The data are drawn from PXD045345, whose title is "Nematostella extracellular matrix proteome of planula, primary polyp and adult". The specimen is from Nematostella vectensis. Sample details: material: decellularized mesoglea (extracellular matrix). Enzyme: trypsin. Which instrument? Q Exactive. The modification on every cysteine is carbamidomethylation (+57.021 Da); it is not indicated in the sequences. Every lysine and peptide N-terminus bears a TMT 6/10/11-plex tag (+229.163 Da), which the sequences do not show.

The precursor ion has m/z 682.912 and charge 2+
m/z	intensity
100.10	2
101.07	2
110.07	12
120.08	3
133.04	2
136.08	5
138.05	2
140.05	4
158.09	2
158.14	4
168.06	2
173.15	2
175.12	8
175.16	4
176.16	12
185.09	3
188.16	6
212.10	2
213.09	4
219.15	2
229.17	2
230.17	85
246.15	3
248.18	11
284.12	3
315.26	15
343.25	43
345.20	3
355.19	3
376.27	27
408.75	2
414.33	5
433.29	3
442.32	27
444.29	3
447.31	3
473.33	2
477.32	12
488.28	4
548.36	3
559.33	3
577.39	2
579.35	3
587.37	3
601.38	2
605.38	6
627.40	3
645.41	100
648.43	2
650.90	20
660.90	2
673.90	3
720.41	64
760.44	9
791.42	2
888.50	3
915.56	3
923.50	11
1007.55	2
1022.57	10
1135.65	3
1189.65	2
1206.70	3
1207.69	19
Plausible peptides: {"LVYDPATK": "99%"}
Modified residues: only the fixed ones
Formula: C58[13C]8H107N11[15N]2O17
Cleavages seen: 7 of 7
Source protein: Group XV phospholipase A2 (NEMVEDRAFT_v1g192479, A7SQQ2)
Residues: 92-99
Protein's organism: Nematostella vectensis
Neutral mass: 1363.809 Da
Assignments: y1 at 376.27, y2 at 477.32, y3 at 548.36, y4 at 645.41, y5 at 760.44, y6 at 923.50, y7 at 1022.57, b1 at 343.25, b2 at 442.32, b3 at 605.38, b4 at 720.41, b6 at 888.50, y4-18 at 627.40, b3-18 at 587.37, a1 at 315.26, a2 at 414.33, a3 at 577.39, prec-18^2+ at 673.90, DP-28 internal at 185.09, DP internal at 213.09, DPA internal at 284.12, imm Y at 136.08, whole tag at 230.17